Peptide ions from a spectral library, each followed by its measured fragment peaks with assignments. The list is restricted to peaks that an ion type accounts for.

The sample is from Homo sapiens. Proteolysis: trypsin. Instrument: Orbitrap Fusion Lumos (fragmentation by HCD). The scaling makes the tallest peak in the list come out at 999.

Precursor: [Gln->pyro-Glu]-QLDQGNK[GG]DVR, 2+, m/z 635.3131
274.187/999 <y2>
802.417/865 <y6>
175.119/287 <y1>
389.214/253 <y3>
745.396/222 <y5>
457.230/217 <y7-NH3^2+>
340.152/192 <b3>
631.353/159 <y4>
197.128/156 <a2>
357.177/150 <LDQ internal>
244.093/143 <DQ internal>
913.451/135 <y7-NH3>
225.123/109 <b2>
996.443/107 <b8>
979.407/99 <b8-NH3>
525.235/97 <b5>
864.386/90 <b7-NH3>
523.259/81 <y8^2+>
785.396/77 <y6-NH3>
468.209/66 <b4>
930.480/55 <y7>
465.745/52 <y7^2+>
Confidence: 0.99

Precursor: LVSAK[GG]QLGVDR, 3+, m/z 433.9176
446.236/999 <y4>
185.164/978 <a2>
559.320/660 <y5>
687.379/650 <y6>
175.118/532 <y1>
401.215/360 <SAK[GG] internal>
670.352/248 <y6-NH3>
213.159/229 <b2>
929.516/199 <y7>
371.204/165 <y3-H2O>
290.144/151 <y2>
131.081/136 <SA-CO internal>
465.264/124 <y7^2+>
669.373/100 <y6-H2O>
389.215/92 <y3>
159.076/75 <SA internal>
Confidence: 0.99